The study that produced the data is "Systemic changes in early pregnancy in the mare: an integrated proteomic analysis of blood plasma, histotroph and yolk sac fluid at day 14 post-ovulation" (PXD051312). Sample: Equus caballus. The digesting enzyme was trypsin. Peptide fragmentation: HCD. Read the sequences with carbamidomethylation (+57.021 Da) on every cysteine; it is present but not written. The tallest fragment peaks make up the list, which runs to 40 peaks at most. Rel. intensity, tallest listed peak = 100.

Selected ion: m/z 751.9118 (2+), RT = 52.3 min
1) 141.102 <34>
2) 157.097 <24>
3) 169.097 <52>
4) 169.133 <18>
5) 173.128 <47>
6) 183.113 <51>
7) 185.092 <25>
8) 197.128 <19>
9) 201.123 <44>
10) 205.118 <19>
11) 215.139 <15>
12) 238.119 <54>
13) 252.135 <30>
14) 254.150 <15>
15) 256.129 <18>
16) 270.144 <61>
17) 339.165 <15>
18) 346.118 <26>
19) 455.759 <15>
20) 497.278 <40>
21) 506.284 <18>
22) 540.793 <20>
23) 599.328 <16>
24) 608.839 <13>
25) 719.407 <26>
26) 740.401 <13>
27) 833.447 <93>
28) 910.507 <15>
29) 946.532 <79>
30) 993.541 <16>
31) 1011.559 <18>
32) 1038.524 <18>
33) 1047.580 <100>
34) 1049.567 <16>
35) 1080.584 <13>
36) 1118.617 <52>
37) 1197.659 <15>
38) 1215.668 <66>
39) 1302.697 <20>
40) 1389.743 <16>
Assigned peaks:
- 205.118: y(2)
- 719.407: y(7)
- 833.447: y(8)
- 946.532: y(9)
- 1047.580: y(10)
- 1118.617: y(11)
- 1215.668: y(12)
- 1302.697: y(13)
- 1389.743: y(14)
- 201.123: b(2)
- 1197.659: b(12)
- 599.328: b(12)++
- 183.113: b(2)-H2O
- 270.144: b(3)-H2O
- 173.128: a(2)
- 141.102: int(PA-CO)
- 157.097: int(SP-CO)
- 169.097: int(PA)
- 185.092: int(SP)
- 197.128: int(TL-H2O)
- 215.139: int(TL)
- 238.119: int(SPA-H2O)
- 256.129: int(SPA)
Peptide candidates:
1. LSSPATLNSRVATVS: very high
Formula: C63H111N19O23
Calculated monoisotopic mass: 1501.8100 Da
Precursor error: -0.6 ppm
Cleavages seen: 10 of 14
Order taken from the database: S9-A12, V14-S15